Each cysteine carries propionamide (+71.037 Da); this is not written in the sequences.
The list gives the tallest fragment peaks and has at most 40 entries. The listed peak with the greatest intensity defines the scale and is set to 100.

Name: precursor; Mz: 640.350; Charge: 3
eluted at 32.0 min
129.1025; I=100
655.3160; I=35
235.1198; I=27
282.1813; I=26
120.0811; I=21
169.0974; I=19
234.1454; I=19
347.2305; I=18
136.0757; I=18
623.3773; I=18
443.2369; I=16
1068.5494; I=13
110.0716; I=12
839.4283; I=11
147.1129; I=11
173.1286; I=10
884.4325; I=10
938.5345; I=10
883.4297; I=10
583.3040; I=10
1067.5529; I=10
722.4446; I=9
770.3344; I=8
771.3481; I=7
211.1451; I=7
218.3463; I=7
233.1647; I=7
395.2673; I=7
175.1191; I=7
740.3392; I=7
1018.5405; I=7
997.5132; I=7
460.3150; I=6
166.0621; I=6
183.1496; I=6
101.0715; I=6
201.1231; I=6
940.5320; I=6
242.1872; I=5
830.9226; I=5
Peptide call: IKPHTQFESEVYILSK, confident, 99%
Modifications: none
Chemical formula: C89H139N21O26
Calculated mass: 1918.0200 Da
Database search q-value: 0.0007
Order not fixed by the main ion series: I1-K2, P3-F7, E8-S9
Ion assignments:
Q immonium: 101.0715
H immonium: 110.0716
F immonium: 120.0811
y1-H2O: 129.1025
Y immonium: 136.0757
y1: 147.1129
y2: 234.1454
b2: 242.1872
y3: 347.2305
y4: 460.3150
y5: 623.3773
y6: 722.4446
internal PHTQFE: 740.3392
y14-NH3 2+: 830.9226
y14 2+: 839.4283
y9: 1067.5529
b9: 1068.5494

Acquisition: Enzymatic digestion was performed using trypsin. Spectrometer: Q Exactive.